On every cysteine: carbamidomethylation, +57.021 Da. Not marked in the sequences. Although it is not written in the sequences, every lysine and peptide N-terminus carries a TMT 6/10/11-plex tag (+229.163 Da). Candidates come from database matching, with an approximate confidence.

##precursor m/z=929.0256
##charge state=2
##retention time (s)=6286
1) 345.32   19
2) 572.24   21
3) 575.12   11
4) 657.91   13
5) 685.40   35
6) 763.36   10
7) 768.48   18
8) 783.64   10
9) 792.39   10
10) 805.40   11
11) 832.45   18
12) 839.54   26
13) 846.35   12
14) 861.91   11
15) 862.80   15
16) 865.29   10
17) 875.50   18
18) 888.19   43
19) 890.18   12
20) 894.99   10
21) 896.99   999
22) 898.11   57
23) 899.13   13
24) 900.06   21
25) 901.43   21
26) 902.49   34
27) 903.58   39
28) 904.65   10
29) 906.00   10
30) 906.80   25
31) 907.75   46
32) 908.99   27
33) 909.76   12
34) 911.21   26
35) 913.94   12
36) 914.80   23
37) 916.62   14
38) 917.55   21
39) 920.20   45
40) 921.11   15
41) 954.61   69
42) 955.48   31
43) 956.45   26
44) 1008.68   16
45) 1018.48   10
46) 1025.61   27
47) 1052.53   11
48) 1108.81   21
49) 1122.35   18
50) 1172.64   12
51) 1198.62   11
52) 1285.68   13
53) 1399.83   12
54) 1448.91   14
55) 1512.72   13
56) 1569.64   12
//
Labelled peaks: b3 (572.24) | b4 (685.40) | y8-H2O (839.54) | b6 (903.58) | b6 iso1 (904.65) | precursor-H2O++ (920.20) | y9 (954.61) | y9 iso1 (955.48) | y10 (1025.61)
Leading candidate: DLNLM[Oxidation]APGLTIQAVR
Reliability: fairly high
Could also be: none close
Modified residues: oxidation on M5; Chemical formula: C78[13C]4H142N21[15N]O24S; Precursor error: -1.4 ppm; Matched intensity: 14%; Bonds covered: 4 of 14; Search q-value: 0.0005; Source protein: Erlin-1 (ERLIN1, O75477); Protein positions: 157-171; Taxon: Homo sapiens; Observed mass: 1856.037 Da

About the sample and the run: The sample was taken from Homo sapiens. Sample details: fraction: 17. Proteins were subjected to digestion with trypsin. MS/MS on Orbitrap Fusion Lumos, fragmentation by CID. The fragment scans are low resolution (about ±0.5 m/z).